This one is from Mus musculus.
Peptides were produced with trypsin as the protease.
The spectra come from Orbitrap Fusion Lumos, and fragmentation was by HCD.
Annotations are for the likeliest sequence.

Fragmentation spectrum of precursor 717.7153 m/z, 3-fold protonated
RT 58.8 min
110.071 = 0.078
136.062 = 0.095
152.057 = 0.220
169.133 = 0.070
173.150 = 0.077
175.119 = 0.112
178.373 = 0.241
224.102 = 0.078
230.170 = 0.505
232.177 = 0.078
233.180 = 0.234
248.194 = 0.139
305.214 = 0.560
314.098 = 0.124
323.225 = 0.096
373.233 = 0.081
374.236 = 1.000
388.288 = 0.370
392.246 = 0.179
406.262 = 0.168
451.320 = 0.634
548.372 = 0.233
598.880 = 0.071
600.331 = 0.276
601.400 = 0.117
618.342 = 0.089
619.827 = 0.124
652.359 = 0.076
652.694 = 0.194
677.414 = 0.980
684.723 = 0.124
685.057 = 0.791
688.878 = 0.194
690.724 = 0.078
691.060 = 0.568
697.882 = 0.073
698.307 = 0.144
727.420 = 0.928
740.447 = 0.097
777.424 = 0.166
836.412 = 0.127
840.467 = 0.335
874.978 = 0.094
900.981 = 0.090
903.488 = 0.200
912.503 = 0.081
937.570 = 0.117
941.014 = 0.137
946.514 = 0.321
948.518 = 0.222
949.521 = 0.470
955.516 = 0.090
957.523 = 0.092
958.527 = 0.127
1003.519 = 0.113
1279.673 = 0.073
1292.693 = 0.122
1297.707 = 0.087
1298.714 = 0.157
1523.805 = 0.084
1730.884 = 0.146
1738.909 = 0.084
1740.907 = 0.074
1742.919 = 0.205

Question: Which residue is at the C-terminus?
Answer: K = lysine.

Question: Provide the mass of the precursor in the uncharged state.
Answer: That works out to 2150.124 Da: (m/z − 1.00728) × 3.

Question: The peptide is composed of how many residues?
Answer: 10 residues long.

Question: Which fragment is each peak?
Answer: 451.320 -> y1 +K[TMTpro], 677.414 -> y3 +PE, 598.880 -> y5^2 +SK[TMTpro], 727.420 -> y7^2 +PC[Carbamidomethyl], 840.467 -> y9^2 +PE, 698.307 -> b3 +[TMTpro]-S[Phospho]PE, 600.331 -> b3-H3PO4, 688.878 -> b7-H3PO4^2, 685.057 -> precursor-H3PO4^3, 777.424 -> internal-PC[Carbamidomethyl]SK[TMTpro], 1003.519 -> internal-PEPC[Carbamidomethyl]SK[TMTpro], 305.214 -> whole tag

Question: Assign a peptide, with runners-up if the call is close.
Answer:
1. [TMTpro]-S[Phospho]PEPC[Carbamidomethyl]SK[TMTpro]PEK[TMTpro]	99%

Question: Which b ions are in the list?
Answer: b3.

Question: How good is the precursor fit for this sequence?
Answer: The calculated m/z comes out at 717.7161, for an error of -1.1 ppm.

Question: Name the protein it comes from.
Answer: Btk-PH-domain binding protein (Mllt1, Q9ERL0), residues 463 to 472.

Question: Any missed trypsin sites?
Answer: No missed sites.